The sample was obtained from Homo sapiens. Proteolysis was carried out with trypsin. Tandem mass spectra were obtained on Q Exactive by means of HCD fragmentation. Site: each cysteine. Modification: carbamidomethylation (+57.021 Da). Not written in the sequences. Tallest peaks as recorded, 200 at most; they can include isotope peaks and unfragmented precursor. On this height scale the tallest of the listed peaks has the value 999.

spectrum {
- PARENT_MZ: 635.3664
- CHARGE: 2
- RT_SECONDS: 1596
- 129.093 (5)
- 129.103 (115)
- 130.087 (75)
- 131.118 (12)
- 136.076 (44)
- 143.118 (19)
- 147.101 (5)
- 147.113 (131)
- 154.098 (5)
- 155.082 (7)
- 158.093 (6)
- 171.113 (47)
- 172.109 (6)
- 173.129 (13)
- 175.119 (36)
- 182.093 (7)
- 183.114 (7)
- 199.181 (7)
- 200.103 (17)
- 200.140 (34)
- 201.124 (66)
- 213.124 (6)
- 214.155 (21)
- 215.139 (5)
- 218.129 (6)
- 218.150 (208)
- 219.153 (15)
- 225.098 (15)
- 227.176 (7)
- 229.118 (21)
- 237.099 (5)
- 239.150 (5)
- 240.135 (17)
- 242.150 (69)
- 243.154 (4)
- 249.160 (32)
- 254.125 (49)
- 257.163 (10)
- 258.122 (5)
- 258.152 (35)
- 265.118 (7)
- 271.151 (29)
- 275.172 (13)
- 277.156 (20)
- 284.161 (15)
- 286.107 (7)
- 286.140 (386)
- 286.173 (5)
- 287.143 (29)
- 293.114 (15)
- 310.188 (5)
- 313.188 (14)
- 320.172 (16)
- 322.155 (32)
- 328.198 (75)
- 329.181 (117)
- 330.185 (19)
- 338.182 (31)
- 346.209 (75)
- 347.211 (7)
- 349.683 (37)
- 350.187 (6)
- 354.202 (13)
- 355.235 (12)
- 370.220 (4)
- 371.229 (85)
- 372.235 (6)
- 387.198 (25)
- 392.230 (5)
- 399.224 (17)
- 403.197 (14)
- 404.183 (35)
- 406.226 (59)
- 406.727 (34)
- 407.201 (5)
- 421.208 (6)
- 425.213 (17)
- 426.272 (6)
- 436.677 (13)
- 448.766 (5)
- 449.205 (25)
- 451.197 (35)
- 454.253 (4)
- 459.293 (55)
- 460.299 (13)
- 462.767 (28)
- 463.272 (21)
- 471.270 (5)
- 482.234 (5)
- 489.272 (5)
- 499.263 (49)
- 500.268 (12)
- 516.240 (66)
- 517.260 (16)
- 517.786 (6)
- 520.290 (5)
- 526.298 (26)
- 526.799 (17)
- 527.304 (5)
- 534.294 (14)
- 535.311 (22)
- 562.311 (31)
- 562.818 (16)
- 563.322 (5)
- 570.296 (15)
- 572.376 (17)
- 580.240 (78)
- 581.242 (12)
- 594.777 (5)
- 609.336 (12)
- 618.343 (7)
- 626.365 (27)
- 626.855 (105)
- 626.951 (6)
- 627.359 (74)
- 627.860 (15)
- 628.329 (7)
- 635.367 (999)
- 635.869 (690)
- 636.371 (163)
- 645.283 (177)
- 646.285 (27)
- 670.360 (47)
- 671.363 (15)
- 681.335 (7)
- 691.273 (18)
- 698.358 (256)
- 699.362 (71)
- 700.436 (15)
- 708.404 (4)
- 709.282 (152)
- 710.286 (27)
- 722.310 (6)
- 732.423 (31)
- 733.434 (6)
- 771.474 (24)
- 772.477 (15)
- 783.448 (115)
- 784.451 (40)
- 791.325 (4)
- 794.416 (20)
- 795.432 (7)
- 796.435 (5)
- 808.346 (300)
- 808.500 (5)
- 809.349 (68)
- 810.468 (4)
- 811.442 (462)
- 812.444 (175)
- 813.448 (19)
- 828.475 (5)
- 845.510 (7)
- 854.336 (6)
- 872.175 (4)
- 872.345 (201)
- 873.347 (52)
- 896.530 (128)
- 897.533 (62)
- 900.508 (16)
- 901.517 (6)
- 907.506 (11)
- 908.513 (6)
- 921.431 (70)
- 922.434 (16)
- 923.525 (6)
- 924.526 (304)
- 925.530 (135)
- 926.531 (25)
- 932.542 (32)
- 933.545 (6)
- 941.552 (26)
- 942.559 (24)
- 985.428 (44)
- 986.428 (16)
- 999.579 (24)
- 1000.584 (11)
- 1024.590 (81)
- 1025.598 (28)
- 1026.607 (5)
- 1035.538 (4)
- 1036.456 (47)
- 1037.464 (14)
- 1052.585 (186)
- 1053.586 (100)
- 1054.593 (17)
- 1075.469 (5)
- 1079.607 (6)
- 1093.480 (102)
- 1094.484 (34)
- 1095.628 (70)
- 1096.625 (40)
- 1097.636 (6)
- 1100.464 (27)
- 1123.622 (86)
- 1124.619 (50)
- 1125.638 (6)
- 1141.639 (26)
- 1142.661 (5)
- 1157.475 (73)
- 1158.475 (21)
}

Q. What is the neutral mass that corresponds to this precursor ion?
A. From (m/z − 1.00728) × 2 we get 1268.718 Da.

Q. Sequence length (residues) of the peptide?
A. A total of 12 residues.

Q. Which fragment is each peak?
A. 147.11 y1 +K | 218.15 y2 +A | 346.21 y3 +Q | 459.29 y4 +L | 572.38 y5 +L | 700.44 y7 +GA | 771.47 y8 +A | 900.51 y9 +E | 999.58 y10 +V | 271.15 b2 +NR | 370.22 b3 +V | 499.26 b4 +E | 570.30 b5 +A | 698.36 b7 +GA | 349.68 b7++ | 811.44 b8 +L | 406.23 b8++ | 924.53 b9 +L | 462.77 b9++ | 1052.59 b10 +Q | 1123.62 b11 +A | 562.31 b11++ | 129.10 y1-H2O | 130.09 y1-NH3 | 200.14 y2-H2O | 201.12 y2-NH3 | 328.20 y3-H2O | 329.18 y3-NH3 | 254.13 b2-NH3 | 482.23 b4-NH3 | 681.34 b7-NH3 | 794.42 b8-NH3 | 907.51 b9-NH3 | 454.25 b9-NH3++ | 517.79 b10-H2O++ | 471.27 a4 | 670.36 a7 | 783.45 a8 | 896.53 a9 | 1024.59 a10 | 1095.63 a11 | 626.37 precursor-H2O++ | 626.86 precursor-NH3++ | 635.37 precursor++ | 172.11 int. QA-CO | 199.18 int. LL-CO | 200.10 int. QA | 214.16 int. LQ-CO | 227.18 int. LL | 229.12 int. VE | 242.15 int. LQ | 313.19 int. LQA | 355.24 int. LLQ | 426.27 int. ALLQ | 219.15 y2 isotope | 243.15 int. LQ isotope | 330.19 y3-NH3 isotope | 347.21 y3 isotope | 350.19 b7++ isotope | 406.73 b8++ isotope | 460.30 y4 isotope | 463.27 b9++ isotope | 500.27 b4 isotope | 562.82 b11++ isotope | 563.32 b11++ 2nd isotope | 627.36 precursor-NH3++ isotope | 627.86 precursor-NH3++ 2nd isotope | 635.87 precursor++ isotope | 636.37 precursor++ 2nd isotope | 671.36 a7 isotope | 699.36 b7 isotope | 772.48 y8 isotope | 784.45 a8 isotope | 812.44 b8 isotope | 813.45 b8 2nd isotope | 897.53 a9 isotope | 901.52 y9 isotope | 908.51 b9-NH3 isotope | 925.53 b9 isotope | 926.53 b9 2nd isotope | 1000.58 y10 isotope | 1025.60 a10 isotope | 1026.61 a10 2nd isotope | 1053.59 b10 isotope | 1054.59 b10 2nd isotope | 1096.63 a11 isotope | 1097.64 a11 2nd isotope | 1124.62 b11 isotope

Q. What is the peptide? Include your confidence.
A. NRVEAGALLQAK 99%
Apparently also in the isolation window: LGDLYEEEM(+15.99)R, charge 2, m/z 635.78; its peaks: 171.11 b2 | 175.12 y1 | 286.14 b3 | 322.16 y2 | 399.22 b4 | 451.20 y3 | 580.24 y4 | 709.28 y5 | 872.35 y6 | 985.43 y7 | 1100.46 y8 | 1157.48 y9